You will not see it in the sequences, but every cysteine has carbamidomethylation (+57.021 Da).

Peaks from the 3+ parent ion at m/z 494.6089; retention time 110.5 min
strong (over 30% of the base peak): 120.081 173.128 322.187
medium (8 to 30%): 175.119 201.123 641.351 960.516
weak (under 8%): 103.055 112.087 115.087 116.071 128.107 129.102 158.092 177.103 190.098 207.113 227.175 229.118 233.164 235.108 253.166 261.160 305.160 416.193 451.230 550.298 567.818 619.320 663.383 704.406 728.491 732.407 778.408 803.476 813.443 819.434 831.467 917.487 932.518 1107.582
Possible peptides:
* SLFSLRDIVEFR, confident, 99%
Modifications: none
Elemental formula: C68H108N18O19
Calculated mass: 1480.8038 Da
Precursor error: +0.7 ppm
Explained intensity: 85%
Bonds covered: 8 of 11
From protein: Complement component receptor 1-like protein (Cr1l, Q64735)
Position in protein: 297-308
Precursor neutral mass: 1480.805 Da
Stretches of unproven order: S1-L2, S4-R6
Matched peaks: 112.087 immonium R-17; 120.081 immonium F; 158.092 y1-17; 173.128 a2; 175.119 y1; 201.123 b2; 207.113 FS-28 internal; 229.118 DI internal; 233.164 LF-28 internal; 235.108 FS internal; 261.160 LF internal; 305.160 y2-17; 322.187 y2; 451.230 y3; 550.298 y4; 567.818 y9^2; 641.351 y10^2; 663.383 y5; 704.406 b6; 778.408 y6; 819.434 b7; 917.487 y7-17; 932.518 b8

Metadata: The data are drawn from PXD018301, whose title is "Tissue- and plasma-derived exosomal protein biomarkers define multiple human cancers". The study's record names Homo sapiens and Mus musculus. Conditions of this sample: strain: Pan02 (pancreatic cancer cell line); material: exosomes from cell culture supernatant; extract: sequential ultracentrifugation, tryptic digest. Peptides were produced with trypsin as the protease. Peptides were fragmented with HCD.